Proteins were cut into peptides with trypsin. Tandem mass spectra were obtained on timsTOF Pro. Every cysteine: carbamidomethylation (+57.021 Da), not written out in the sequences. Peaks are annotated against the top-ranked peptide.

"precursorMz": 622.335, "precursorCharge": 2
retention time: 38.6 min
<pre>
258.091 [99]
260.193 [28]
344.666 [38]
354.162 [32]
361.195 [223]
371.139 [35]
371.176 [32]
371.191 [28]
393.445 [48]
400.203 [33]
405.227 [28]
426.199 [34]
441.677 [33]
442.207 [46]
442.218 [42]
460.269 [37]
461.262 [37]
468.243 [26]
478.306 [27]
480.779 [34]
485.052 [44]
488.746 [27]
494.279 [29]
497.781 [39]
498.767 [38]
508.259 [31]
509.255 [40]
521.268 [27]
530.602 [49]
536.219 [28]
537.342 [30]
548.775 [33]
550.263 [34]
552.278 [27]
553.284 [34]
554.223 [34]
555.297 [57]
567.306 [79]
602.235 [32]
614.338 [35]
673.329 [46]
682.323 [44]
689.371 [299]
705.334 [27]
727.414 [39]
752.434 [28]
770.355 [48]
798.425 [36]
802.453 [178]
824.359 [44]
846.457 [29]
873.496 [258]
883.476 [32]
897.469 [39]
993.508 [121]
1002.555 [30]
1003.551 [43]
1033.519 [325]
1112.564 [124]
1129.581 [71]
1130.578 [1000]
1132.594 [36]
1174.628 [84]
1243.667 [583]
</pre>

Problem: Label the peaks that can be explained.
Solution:
258.091	int PC
361.195	y2
371.176	b3
442.207	b4
460.269	y3
508.259	y8-H2O²⁺
555.297	b5
689.371	y5
802.453	y6
873.496	y7
883.476	b8
1033.519	y8
1112.564	y9-H2O
1130.578	y9
1243.667	precursor

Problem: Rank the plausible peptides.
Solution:
  LPCALTQVWR [confident]

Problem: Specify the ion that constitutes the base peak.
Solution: The peak at m/z 1130.578 is assigned to y9, which represents the last 9 residues (PCALTQVWR), charge 1+.